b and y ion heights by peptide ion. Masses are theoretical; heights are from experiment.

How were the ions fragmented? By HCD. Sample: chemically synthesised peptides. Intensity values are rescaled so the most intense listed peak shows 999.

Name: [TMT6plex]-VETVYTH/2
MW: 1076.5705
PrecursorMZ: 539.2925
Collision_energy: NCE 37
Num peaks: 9
156.077 999 y1+
257.124 230 y2+
329.239 70 b1+
420.188 40 y3+
458.281 150 b2+
559.329 380 b3+
658.397 480 b4+
821.461 310 b5+
922.508 50 b6+

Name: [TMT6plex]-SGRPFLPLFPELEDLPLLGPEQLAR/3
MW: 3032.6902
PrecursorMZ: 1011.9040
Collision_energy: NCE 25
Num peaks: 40
175.119 20 y1+
246.156 10 y2+
444.269 20 b6++
487.299 20 y4+
547.322 190 y10++
549.337 20 b8++
603.864 20 y11++
622.871 190 b9++
671.398 10 b10++
713.394 90 y6+
735.919 100 b11++
770.416 330 y7+
792.461 130 b12++
856.982 160 b13++
883.500 100 y8+
887.530 30 b6+
895.488 90 y16++
914.496 619 b14++
969.023 20 y17++
971.038 999 b15++
996.584 40 y9+
1019.564 50 b16++
1074.091 20 y19++
1076.106 200 b17++
1093.636 719 y10+
1097.667 20 b8+
1132.648 370 b18++
1161.159 120 b19++
1206.720 180 y11+
1244.735 130 b9+
1274.207 30 b21++
1321.747 80 y12+
1394.778 20 b23++
1430.297 20 b24++
1450.790 50 y13+
1470.831 10 b11+
1563.874 30 y14+
1789.969 30 y16+
1827.984 10 b14+
1941.068 30 b15+

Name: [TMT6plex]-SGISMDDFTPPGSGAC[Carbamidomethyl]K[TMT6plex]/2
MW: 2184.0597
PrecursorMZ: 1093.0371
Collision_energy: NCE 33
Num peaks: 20
317.202 100 b1+
374.224 80 b2+
376.276 110 y1+
487.308 240 b3+
501.766 80 y8++
536.306 110 y2+
574.340 120 b4+
607.344 40 y3+
664.365 70 y4+
705.380 70 b5+
808.418 80 y6+
820.407 250 b6+
905.471 200 y7+
935.434 420 b7+
1002.524 999 y8+
1082.503 170 b8+
1103.572 120 y9+
1183.550 320 b9+
1250.640 150 y10+
1365.667 70 y11+

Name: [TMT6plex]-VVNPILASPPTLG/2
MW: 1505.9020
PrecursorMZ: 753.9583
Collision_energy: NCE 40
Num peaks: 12
189.123 50 y2+
290.171 40 y3+
329.239 320 b1+
387.224 210 y4+
428.307 300 b2+
484.277 589 y5+
542.350 999 b3+
639.403 160 b4+
752.487 430 b5+
865.571 280 b6+
936.608 180 b7+
1023.640 90 b8+

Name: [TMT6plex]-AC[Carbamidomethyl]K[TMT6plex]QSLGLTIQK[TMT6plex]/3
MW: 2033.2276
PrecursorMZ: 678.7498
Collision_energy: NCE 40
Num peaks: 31
301.207 230 b1+
376.276 809 y1+
409.752 100 b3++
461.238 150 b2+
473.781 310 b4++
504.334 759 y2+
517.297 679 b5++
544.847 10 y8++
573.839 320 b6++
602.350 999 b7++
617.418 380 y3+
658.892 470 b8++
709.416 380 b9++
718.466 430 y4+
765.958 70 b10++
787.506 30 y10++
818.496 90 b3+
829.987 60 b11++
831.550 120 y5+
867.521 70 y11++
888.572 420 y6+
946.554 110 b4+
1001.656 120 y7+
1033.586 100 b5+
1088.688 140 y8+
1146.671 70 b6+
1203.692 150 b7+
1216.746 80 y9+
1316.776 70 b8+
1417.824 70 b9+
1530.908 30 b10+

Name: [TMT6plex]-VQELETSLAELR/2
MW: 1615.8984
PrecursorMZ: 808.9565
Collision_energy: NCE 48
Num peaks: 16
175.119 999 y1+
288.203 799 y2+
329.239 569 b1+
417.246 70 y3+
457.297 470 b2+
488.283 110 y4+
586.340 869 b3+
601.367 60 y5+
688.399 90 y6+
699.424 380 b4+
789.446 110 y7+
828.466 380 b5+
929.514 130 b6+
1016.546 110 b7+
1031.573 60 y9+
1129.630 40 b8+

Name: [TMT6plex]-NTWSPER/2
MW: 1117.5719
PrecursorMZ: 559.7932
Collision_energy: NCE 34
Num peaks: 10
175.119 999 y1+
344.213 200 b1+
401.214 110 y3+
445.261 170 b2+
488.246 70 y4+
631.340 210 b3+
674.326 110 y5+
718.372 549 b4+
775.373 120 y6+
944.468 280 b6+

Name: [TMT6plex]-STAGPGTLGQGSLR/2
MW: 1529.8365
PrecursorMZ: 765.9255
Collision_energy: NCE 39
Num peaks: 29
175.119 999 y1+
288.203 160 y2+
317.202 849 b1+
375.235 70 y3+
416.238 20 y8++
418.250 849 b2+
432.257 190 y4+
489.287 779 b3+
493.275 30 y10++
521.786 20 y11++
546.308 829 b4+
560.315 70 y5+
617.337 280 y6+
643.361 20 b5+
700.383 220 b6+
730.421 180 y7+
801.430 490 b7+
831.468 70 y8+
888.490 90 y9+
914.514 240 b8+
971.536 160 b9+
985.543 410 y10+
1042.564 549 y11+
1099.594 90 b10+
1113.601 400 y12+
1156.616 60 b11+
1214.649 310 y13+
1243.648 70 b12+
1356.732 180 b13+

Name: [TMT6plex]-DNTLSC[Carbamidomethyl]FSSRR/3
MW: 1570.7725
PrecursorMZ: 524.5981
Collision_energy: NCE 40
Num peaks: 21
175.119 969 y1+
209.630 20 y3++
253.146 40 y4++
326.680 70 y5++
331.220 50 y2+
345.197 260 b1+
406.695 60 y6++
418.252 50 y3+
450.211 50 y7++
459.240 460 b2+
505.284 100 y4+
506.753 50 y8++
557.277 70 y9++
560.288 999 b3+
614.299 220 y10++
652.353 70 y5+
673.372 200 b4+
699.338 110 b10++
760.404 170 b5+
812.383 40 y6+
899.415 50 y7+

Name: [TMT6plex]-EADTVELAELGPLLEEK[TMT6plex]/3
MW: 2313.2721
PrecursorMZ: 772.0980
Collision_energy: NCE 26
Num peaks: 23
376.276 261 y1+
430.250 11 b2+
479.295 869 y6++
505.318 348 y2+
507.805 239 y7++
545.277 33 b3+
564.347 130 y8++
628.869 22 y9++
634.361 760 y3+
646.325 65 b4+
745.393 185 b5+
747.445 402 y4+
860.529 43 y5+
874.436 652 b6+
957.582 999 y6+
987.520 293 b7+
1014.603 901 y7+
1058.557 206 b8+
1127.687 119 y8+
1187.599 337 b9+
1256.730 54 y9+
1300.683 250 b10+
1357.705 380 b11+

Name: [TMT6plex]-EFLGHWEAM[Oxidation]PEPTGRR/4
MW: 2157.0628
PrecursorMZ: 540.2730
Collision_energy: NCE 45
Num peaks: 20
175.119 490 y1+
194.624 10 y3++
293.675 390 y5++
331.220 170 y2+
359.213 549 b1+
388.242 30 y3+
406.722 190 y7++
407.226 290 b5++
489.289 50 y4+
500.266 140 b6++
506.281 629 b2+
564.787 230 b7++
586.342 230 y5+
600.306 130 b8++
619.365 390 b3+
676.387 999 b4+
715.385 20 y6+
812.437 80 y7+
813.446 250 b5+
999.525 10 b6+

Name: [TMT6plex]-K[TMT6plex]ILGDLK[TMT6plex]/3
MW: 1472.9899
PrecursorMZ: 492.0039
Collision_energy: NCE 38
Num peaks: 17
294.218 390 b1++
350.760 360 b2++
376.276 270 y1+
407.302 280 b3++
435.812 80 b4++
489.360 619 y2+
493.326 999 b5++
549.868 60 b6++
587.428 70 b1+
604.387 70 y3+
661.408 380 y4+
700.512 20 b2+
774.492 170 y5+
813.596 30 b3+
887.576 100 y6+
985.645 80 b5+
1098.729 20 b6+

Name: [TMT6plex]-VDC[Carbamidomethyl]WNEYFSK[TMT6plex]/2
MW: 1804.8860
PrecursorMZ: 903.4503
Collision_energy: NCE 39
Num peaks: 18
329.239 330 b1+
376.276 440 y1+
444.266 999 b2+
463.308 490 y2+
604.296 330 b3+
610.376 430 y3+
773.440 380 y4+
790.376 160 b4+
902.482 170 y5+
904.418 340 b5+
1016.525 190 y6+
1033.461 430 b6+
1196.524 250 b7+
1202.604 130 y7+
1343.593 120 b8+
1362.635 170 y8+
1430.625 60 b9+
1477.662 90 y9+